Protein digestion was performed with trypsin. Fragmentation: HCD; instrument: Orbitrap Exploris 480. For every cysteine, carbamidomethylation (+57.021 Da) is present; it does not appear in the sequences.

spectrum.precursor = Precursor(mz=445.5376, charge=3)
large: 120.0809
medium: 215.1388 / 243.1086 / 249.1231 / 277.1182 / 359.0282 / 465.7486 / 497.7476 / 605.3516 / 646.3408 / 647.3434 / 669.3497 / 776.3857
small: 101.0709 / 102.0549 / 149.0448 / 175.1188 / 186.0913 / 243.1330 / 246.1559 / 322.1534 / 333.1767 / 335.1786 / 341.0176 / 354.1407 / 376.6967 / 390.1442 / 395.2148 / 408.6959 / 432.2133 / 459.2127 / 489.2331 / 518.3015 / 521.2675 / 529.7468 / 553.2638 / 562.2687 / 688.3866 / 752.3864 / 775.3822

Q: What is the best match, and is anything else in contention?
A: FEGGQM[Oxidation]PLHM[Oxidation]R
Probability: 99%

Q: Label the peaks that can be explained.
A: [(120.0809, "imm(F)"), (249.1231, "a2"), (605.3516, "y5-CH4SO"), (669.3497, "y5"), (497.7476, "y9-CH4SO++"), (243.1086, "GGQ internal"), (277.1182, "b2"), (101.0709, "imm(Q)"), (529.7468, "y9++"), (752.3864, "y6-CH4SO"), (459.2127, "y3"), (102.0549, "imm(E)"), (175.1188, "y1"), (395.2148, "y3-CH4SO"), (376.6967, "y6-CH4SO++"), (390.1442, "GGQM[Oxidation] internal"), (335.1786, "y5++"), (322.1534, "y2"), (408.6959, "y6++")]

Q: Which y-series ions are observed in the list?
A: y1, y2, y3, y5, y6 and y9.

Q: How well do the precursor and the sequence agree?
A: m/z (calc) = 445.5375; error = +0.2 ppm.